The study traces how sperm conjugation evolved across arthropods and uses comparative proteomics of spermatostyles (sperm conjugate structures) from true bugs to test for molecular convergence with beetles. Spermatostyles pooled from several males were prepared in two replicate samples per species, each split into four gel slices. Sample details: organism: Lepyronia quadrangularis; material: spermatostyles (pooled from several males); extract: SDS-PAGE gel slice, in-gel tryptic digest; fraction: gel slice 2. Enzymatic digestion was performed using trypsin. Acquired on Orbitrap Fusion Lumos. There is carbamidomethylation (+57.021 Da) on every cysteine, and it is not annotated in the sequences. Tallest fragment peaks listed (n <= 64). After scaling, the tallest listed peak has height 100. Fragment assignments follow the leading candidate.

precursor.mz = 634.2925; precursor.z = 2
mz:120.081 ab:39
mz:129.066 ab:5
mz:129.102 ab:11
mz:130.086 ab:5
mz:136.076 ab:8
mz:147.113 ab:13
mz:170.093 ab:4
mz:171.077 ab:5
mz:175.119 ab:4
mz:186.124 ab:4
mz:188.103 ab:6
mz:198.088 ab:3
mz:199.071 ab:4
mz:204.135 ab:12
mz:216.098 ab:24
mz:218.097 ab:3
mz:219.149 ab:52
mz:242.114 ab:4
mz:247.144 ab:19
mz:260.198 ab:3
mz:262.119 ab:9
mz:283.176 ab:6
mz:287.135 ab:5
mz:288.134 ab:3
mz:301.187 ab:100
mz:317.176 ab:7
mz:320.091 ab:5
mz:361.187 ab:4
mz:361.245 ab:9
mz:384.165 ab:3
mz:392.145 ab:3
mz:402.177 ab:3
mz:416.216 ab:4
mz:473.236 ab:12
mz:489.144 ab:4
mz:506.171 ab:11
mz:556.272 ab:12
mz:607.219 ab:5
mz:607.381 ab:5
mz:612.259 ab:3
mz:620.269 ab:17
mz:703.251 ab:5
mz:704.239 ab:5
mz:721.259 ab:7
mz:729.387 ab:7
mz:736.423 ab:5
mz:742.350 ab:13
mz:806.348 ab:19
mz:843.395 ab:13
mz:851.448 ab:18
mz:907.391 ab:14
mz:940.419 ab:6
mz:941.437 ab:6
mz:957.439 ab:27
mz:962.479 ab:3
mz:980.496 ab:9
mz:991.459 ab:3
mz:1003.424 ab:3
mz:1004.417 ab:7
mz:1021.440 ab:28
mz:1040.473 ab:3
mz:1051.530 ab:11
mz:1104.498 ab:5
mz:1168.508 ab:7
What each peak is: y(1)+ +K at 147.11, y(2)+ +G at 204.14, y(3)+ +P at 301.19, y(4)+ +D at 416.22, y(5)+ +G at 473.24, y(6)+ +M[Oxidation] at 620.27, y(7)+ +W at 806.35, y(8)+ +T at 907.39, y(9)+ +N at 1021.44, y(10)+ +F at 1168.51, b(2)+ +VF at 247.14, b(3)+ +N at 361.19, y(1)-H2O+ at 129.10, y(1)-NH3+ at 130.09, y(2)-H2O+ at 186.12, y(3)-H2O+ at 283.18, y(6)-CH4SO+ at 556.27, y(7)-CH4SO+ at 742.35, y(8)-CH4SO+ at 843.40, y(9)-CH4SO+ at 957.44, y(9)-H2O+ at 1003.42, y(9)-NH3+ at 1004.42, a(2)+ at 219.15, int. NT-CO at 188.10, int. NT-H2O at 198.09, int. NT at 216.10, int. FN at 262.12, int. TW at 288.13, int. M[Oxidation]GD at 320.09, int. NTW-H2O at 384.17, int. NTW at 402.18, int. WM[Oxidation]GD at 506.17, Imm-F at 120.08
Proposed sequence: VFNTWM[Oxidation]GDPGK
Assignment confidence: near certain, 99%
Theoretical neutral mass: 1266.5703 Da | Precursor error: +0.1 ppm | Intensity explained: 75% | Backbone bonds with an ion: 10 of 10 | Source protein: (S)-3-amino-2-methylpropionate transaminase (g.39442, A0A1B6FKA1) | Location: 376-386 | Order taken from the database: none